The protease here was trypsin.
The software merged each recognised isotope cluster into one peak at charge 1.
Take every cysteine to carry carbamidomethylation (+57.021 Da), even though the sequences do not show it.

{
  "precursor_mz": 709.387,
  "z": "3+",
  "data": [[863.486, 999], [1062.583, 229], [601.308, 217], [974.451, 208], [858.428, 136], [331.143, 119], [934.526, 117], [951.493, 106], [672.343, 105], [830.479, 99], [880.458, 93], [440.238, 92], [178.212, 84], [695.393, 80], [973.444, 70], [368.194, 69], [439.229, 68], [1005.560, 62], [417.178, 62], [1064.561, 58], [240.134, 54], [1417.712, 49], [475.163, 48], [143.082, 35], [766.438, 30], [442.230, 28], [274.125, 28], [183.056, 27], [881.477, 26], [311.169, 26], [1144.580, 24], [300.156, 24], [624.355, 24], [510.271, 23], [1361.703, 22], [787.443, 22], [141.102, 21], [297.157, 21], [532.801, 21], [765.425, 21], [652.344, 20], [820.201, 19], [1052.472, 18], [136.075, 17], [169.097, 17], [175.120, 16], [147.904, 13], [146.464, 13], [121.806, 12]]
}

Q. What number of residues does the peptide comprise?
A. A total of 25 residues.

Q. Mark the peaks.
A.
863.49 → y9
1062.58 → y12
934.53 → y10
951.49 → b12
880.46 → b11
440.24 → y4
695.39 → y7
368.19 → b5
439.23 → b6
1005.56 → y11
1064.56 → b13
240.13 → int. PAA
143.08 → b2
766.44 → y8
311.17 → int. PAAA
300.16 → int. ALD
624.36 → y6
510.27 → b7
141.10 → int. PA-CO
297.16 → b4
765.43 → b10
652.34 → b9
169.10 → int. PA
175.12 → y1

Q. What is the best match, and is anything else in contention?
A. AAGPAAAAALDALGAAPAAALGHAR
How sure: near certain, 99%

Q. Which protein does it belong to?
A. Uncharacterized protein LOC113506598 (LOC113506598, A0A7E5WYH3, Trichoplusia ni), residues 495 to 519.

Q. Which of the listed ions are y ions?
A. y1, y4, y6, y7, y8, y9, y10, y11 and y12.